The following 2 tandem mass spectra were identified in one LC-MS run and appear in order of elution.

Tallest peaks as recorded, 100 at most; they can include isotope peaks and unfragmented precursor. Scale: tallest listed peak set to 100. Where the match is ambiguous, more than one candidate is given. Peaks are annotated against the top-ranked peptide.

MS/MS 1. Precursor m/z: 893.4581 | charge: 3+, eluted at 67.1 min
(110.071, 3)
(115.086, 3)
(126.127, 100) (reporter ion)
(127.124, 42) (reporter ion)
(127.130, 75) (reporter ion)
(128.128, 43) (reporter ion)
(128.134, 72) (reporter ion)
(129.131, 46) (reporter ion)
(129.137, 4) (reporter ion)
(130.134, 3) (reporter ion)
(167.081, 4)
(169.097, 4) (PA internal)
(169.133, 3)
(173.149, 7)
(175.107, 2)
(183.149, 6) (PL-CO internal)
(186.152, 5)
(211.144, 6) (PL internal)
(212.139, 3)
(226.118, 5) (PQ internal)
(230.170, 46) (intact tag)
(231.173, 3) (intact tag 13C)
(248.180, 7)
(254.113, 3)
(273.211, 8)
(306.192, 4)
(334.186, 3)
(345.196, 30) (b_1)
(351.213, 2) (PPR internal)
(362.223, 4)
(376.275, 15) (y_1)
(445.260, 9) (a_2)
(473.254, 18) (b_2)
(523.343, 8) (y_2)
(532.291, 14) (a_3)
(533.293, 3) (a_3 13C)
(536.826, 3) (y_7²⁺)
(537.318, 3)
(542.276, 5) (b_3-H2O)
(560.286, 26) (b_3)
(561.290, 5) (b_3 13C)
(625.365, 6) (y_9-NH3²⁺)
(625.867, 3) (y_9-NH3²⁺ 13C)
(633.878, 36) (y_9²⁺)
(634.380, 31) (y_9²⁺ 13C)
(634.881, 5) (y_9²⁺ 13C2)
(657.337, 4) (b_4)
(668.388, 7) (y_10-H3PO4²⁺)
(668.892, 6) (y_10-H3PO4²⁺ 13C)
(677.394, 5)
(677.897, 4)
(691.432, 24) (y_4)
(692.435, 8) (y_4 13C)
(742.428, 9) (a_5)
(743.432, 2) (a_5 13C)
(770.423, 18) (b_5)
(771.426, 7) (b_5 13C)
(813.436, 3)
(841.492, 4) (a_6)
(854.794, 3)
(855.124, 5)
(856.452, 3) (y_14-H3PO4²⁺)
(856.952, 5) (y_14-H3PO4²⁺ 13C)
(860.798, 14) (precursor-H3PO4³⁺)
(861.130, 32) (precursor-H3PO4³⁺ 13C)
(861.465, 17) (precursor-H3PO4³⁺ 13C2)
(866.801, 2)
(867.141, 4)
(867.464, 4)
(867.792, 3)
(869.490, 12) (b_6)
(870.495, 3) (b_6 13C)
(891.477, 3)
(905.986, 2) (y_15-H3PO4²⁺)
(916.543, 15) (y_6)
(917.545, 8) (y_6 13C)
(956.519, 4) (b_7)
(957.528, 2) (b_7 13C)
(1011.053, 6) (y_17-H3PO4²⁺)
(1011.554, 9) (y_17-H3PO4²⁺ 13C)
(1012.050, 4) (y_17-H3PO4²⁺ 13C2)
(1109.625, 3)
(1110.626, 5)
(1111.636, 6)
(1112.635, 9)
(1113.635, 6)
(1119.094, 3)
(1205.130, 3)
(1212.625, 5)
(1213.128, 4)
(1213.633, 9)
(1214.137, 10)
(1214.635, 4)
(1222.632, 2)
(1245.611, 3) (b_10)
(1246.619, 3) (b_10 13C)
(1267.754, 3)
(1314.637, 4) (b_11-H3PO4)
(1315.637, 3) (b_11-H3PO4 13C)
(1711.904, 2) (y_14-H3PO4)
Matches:
- (+229.16)-DQSPLVSSSDS(+79.97)PPRPQPAFK(+229.16) [95%]
Calculated mass: 2677.3518 Da | Bonds covered: 14 of 19 | Precursor neutral mass: 2677.352 Da | Cleavage: one end was not made by the enzyme

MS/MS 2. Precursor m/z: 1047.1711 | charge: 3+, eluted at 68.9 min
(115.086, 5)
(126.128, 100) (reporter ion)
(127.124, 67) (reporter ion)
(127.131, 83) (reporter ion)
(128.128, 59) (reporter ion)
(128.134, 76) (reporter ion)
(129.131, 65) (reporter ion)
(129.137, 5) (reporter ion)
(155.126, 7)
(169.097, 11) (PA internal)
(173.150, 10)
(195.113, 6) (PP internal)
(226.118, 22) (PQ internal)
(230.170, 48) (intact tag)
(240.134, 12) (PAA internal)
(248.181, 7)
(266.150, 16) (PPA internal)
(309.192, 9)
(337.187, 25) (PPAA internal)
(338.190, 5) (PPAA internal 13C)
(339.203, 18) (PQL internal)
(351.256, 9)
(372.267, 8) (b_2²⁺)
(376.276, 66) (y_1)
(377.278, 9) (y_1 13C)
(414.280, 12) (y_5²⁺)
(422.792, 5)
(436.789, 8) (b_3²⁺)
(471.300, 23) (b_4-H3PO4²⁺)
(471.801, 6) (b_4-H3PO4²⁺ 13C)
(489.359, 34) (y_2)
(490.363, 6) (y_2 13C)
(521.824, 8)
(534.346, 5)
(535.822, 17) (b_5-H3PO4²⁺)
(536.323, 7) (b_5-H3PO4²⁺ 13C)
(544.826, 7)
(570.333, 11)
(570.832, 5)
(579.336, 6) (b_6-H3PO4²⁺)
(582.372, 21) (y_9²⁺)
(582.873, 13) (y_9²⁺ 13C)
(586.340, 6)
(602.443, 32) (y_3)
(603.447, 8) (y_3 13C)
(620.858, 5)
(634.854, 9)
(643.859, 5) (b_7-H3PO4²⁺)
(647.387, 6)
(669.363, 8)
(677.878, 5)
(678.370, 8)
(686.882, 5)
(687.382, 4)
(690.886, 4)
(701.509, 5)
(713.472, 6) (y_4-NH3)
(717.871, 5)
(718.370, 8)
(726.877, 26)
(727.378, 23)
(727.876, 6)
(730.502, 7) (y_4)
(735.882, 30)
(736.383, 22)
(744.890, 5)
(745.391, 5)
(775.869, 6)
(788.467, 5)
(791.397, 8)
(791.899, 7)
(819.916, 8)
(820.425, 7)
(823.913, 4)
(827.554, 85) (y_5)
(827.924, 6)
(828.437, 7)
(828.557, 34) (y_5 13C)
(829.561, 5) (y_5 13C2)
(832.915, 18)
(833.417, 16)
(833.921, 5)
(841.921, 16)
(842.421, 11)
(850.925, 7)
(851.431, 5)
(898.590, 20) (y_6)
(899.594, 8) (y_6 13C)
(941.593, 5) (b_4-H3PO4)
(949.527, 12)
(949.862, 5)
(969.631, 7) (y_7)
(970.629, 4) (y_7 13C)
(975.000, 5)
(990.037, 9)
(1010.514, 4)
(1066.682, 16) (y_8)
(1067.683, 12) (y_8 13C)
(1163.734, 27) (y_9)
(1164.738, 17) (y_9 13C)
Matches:
- (+229.16)-K(+229.16)RES(+79.97)ESES(+79.97)DET(+79.97)PPAAPQLIK(+229.16) [95%]
Calculated mass: 3138.4897 Da | Bonds covered: 11 of 19 | Precursor neutral mass: 3138.491 Da

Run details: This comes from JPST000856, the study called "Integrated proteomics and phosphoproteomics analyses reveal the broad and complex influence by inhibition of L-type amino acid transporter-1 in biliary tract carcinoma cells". Material from Homo sapiens was analysed. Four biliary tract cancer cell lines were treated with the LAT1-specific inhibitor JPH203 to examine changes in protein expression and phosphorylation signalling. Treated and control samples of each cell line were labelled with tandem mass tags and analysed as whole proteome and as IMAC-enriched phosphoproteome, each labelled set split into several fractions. The protease here was trypsin. Data acquired on Q Exactive.